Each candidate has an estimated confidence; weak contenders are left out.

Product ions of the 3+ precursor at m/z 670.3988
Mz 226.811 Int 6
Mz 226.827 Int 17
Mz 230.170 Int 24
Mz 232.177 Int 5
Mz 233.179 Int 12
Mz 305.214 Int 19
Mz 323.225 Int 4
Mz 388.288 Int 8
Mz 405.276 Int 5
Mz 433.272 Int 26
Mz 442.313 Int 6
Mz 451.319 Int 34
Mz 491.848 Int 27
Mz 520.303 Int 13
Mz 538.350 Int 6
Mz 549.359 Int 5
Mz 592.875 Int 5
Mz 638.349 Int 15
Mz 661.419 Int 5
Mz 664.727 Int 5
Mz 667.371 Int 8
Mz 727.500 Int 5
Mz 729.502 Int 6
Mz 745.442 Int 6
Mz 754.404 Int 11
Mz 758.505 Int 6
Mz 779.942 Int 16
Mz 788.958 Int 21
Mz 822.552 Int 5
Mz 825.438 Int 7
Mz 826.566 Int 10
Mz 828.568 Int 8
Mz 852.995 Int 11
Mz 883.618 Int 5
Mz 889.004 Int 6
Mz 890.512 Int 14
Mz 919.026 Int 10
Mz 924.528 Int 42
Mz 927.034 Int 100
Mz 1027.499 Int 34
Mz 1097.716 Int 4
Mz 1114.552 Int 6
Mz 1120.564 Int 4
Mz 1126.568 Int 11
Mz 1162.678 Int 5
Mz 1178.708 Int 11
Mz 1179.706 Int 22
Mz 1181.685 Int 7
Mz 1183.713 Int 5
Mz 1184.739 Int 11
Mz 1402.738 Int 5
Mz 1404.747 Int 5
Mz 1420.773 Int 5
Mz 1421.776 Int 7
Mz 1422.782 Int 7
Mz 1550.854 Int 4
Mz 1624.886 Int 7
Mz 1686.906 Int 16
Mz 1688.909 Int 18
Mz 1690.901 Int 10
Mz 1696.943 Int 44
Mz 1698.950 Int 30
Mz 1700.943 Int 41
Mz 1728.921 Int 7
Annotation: 305.214 [intact tag], 405.276 [a1], 433.272 [b1], 442.313 [y2^2+], 451.319 [y1], 491.848 [y3^2+], 520.303 [b2], 549.359 [y4^2+], 592.875 [y5^2+], 664.727 [prec-NH3^3+], 667.371 [b3], 745.442 [y8^2+], 754.404 [b4], 779.942 [b9^2+], 788.958 [y9^2+], 825.438 [b5], 883.618 [y2], 1027.499 [b7], 1097.716 [y4], 1126.568 [b8], 1184.739 [y5]
Candidate: (+304.21)-QSFSASDVK(+304.21)K(+304.21) [near certain]
Modified residues: a TMTpro tag on the N-terminus, a TMTpro tag on K9 and a TMTpro tag on K10
Molecular formula: C71[13C]21H152N16[15N]6O26
Precursor mass error: -1.4 ppm
Protein's organism: Bdellovibrio bacteriovorus
Neutral mass: 2008.175 Da

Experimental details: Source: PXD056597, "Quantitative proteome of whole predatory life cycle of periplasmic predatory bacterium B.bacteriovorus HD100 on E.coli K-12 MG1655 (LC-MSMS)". The sample comes from Bdellovibrio bacteriovorus HD100. Sample conditions: strain: HD100 and K-12 MG1655; material: cell pellet; genotype: wild type; medium: Ca/HEPES buffer. The digest was prepared with trypsin. The peptides were measured on Orbitrap Fusion Lumos.